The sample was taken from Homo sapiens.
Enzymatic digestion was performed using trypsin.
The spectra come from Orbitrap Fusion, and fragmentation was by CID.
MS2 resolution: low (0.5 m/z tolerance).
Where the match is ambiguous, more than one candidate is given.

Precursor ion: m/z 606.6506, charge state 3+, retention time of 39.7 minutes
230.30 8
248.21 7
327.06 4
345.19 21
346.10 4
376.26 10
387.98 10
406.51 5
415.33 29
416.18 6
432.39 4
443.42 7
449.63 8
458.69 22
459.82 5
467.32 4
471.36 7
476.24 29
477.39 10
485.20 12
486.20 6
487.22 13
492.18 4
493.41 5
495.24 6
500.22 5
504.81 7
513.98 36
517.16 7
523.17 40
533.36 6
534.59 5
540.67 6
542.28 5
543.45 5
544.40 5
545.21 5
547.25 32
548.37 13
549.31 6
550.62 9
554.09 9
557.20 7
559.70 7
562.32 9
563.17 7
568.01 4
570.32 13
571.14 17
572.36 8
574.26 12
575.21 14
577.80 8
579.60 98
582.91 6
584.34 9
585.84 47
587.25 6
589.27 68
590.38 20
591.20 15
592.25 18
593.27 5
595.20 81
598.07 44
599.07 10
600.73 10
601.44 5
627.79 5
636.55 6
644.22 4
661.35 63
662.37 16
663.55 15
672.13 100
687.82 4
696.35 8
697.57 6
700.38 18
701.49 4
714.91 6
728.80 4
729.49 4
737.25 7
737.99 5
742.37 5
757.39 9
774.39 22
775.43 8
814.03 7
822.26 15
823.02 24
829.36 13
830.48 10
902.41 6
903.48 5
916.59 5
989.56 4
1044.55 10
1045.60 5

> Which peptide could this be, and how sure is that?
(tmt)-GPTSQESQLNAMK(ac)R - firm, 99%

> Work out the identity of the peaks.
672.13 (b11(2+)), 579.60 (b9(2+)), 661.35 (y5), 523.17 (b8(2+)), 513.98 (b8-H2O(2+)), 547.25 (y4), 476.24 (y3), 774.39 (y6), 458.69 (b7(2+)), 345.19 (y2), 700.38 (b5), 662.37 (y5 iso1), 822.26 (b13(2+)), 548.37 (y4 iso1), 570.32 (b9-H2O(2+)), 829.36 (b6), 485.20 (b3), 477.39 (y3 iso1), 1044.55 (b8), 600.73 (parent-H2O(3+)), 757.39 (y6-NH3 or y13-H2O(2+)), 775.43 (y6 iso1), 495.24 (y8(2+)), 902.41 (y7), 1045.60 (b8 iso1), 701.49 (b5 iso1), 989.56 (y8)